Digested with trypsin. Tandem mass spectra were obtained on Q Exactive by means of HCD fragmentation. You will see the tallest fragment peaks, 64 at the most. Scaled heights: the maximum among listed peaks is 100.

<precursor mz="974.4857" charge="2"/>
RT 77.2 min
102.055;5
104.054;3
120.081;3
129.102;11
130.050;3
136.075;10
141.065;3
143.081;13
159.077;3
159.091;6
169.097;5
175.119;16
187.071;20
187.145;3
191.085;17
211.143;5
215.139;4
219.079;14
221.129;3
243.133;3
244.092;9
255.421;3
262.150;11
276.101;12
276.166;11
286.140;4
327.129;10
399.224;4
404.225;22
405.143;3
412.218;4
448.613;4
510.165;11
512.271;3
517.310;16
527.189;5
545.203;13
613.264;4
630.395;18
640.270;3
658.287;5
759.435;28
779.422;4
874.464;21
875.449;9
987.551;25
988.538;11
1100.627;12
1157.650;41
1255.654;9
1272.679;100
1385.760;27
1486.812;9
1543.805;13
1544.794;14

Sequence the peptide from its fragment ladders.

The neutral mass of the precursor (m/z 974.4857, 2+) is 1946.957 Da.

Reading from the C-terminal end, the y series starts at water plus a proton (19.018):
y1 175.119: +156.101 = R
y2 276.166: +101.047 = T
y3 404.225: +128.059 = Q
y4 517.310: +113.085 = L/I
y5 630.395: +113.085 = L/I
y6 759.435: +129.040 = E
y7 874.464: +115.029 = D
y8 987.551: +113.087 = L/I
y9 1100.627: +113.076 = L/I
y10 1157.650: +57.023 = G
y11 1272.679: +115.029 = maybe D
y12 1385.760: +113.081 = L/I
y13 1486.812: +101.052 = T
What remains between the final y ion and the whole peptide (MH+)? 461.15 = residues left unassigned

b series, N-terminal residue first, counted from a proton (1.007):
b2 219.079: +218.072 = a gap that fits A + M(+15.99), or M + S (order open)
b3 276.101: +57.022 = G
b4 405.143: +129.042 = E

Joining the ladders at b 405.143 and y 1486.812: 57.02 = G

That gives <218.072>GEGTL<115.029>GLLDELLQTR; these steps do not settle the rest. L = Leu or Ile.

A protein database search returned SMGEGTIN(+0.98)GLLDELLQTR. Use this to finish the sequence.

SM weighs 218.073, for the gap of 218.072.
N(+0.98) weighs 115.027, for the gap of 115.029.
Its calculated mass is 1946.962 Da, and the precursor gives 1946.957.

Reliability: 0.99
Peak labels:
- Imm-E, 102.06
- Imm-M, 104.05
- GT-H2O internal, 141.07
- GT internal, 159.08
- y_1+, 175.12
- GE internal, 187.07
- TI-CO internal, 187.15
- a_2+, 191.09
- TI internal, 215.14
- b_2+, 219.08
- EL internal, 243.13
- GEG internal, 244.09
- b_3+, 276.10
- y_2+, 276.17
- IN(+0.98)G internal, 286.14
- IN(+0.98)GL internal, 399.22
- y_3+, 404.23
- b_4+, 405.14
- y_4+, 517.31
- b_6-H2O+, 545.20
- y_5+, 630.40
- b_7-H2O+, 658.29
- y_6+, 759.44
- y_7+, 874.46
- y_8+, 987.55
- y_9+, 1100.63
- y_10+, 1157.65
- y_11-NH3+, 1255.65
- y_11+, 1272.68
- y_12+, 1385.76
- y_13+, 1486.81